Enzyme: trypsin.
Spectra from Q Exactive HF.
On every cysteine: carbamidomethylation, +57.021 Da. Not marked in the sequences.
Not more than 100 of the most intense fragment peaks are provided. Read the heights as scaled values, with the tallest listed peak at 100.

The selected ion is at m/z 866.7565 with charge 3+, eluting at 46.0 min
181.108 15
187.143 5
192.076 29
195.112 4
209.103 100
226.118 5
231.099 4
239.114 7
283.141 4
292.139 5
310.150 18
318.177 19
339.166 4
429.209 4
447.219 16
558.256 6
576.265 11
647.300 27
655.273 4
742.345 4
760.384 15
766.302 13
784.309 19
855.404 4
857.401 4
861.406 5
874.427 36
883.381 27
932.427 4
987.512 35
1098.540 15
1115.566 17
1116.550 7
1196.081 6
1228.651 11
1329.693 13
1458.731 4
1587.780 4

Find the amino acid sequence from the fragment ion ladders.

The 3+ precursor at m/z 866.7565 corresponds to a neutral mass of 2597.248 Da.

y ladder, read from the C-terminal end, beginning with water plus a proton (19.018):
y ion 318.177: +299.159 = a gap, perhaps L/I + W
y ion 447.219: +129.042 = E
y ion 576.265: +129.046 = E
y ion 647.300: +71.035 = A
y ion 760.384: +113.084 = L/I
y ion 874.427: +114.043 = N
y ion 987.512: +113.085 = L/I
y ion 1115.566: +128.054 = Q
y ion 1228.651: +113.085 = L/I
y ion 1329.693: +101.042 = T
y ion 1458.731: +129.038 = E
y ion 1587.780: +129.049 = E
Delta (MH+ - last y): 1010.47 = residues left unassigned

Series: b; read from: N-terminus; start: a proton (1.007):
b2 209.103: +208.096 = a gap, perhaps A + H
b3 310.150: +101.047 = T
b ion 655.273: +345.123 = residues left unassigned
b ion 784.309: +129.036 = E
b ion 883.381: +99.072 = V

b 883.381 plus y 1587.780 differs from the neutral mass plus two protons by 128.10 = K

From these steps alone: (208.096 Da)T(345.123 Da)EVKEETLQLNLAEE(299.159 Da). Mass does not tell L from I, so L stands for either.

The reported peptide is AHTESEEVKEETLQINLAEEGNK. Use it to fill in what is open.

208.096 Da is AH, whose residues add up to 208.096.
345.123 Da is ESE, whose residues add up to 345.117.
299.159 Da is GNK, whose residues add up to 299.159.
Its calculated mass is 2597.246 Da, and the precursor gives 2597.248.

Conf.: very high, 99%
Peaks accounted for: {"318.177": "y3", "447.219": "y4", "576.265": "y5", "647.300": "y6", "760.384": "y7", "874.427": "y8", "987.512": "y9", "1115.566": "y10", "1228.651": "y11", "1329.693": "y12", "1458.731": "y13", "1587.780": "y14", "209.103": "b2", "310.150": "b3", "655.273": "b6", "784.309": "b7", "883.381": "b8", "742.345": "b13²⁺", "429.209": "y4-H2O", "558.256": "y5-H2O", "857.401": "y8-NH3", "1098.540": "y10-NH3", "292.139": "b3-H2O", "766.302": "b7-H2O", "181.108": "a2", "231.099": "TE internal", "239.114": "HT internal"}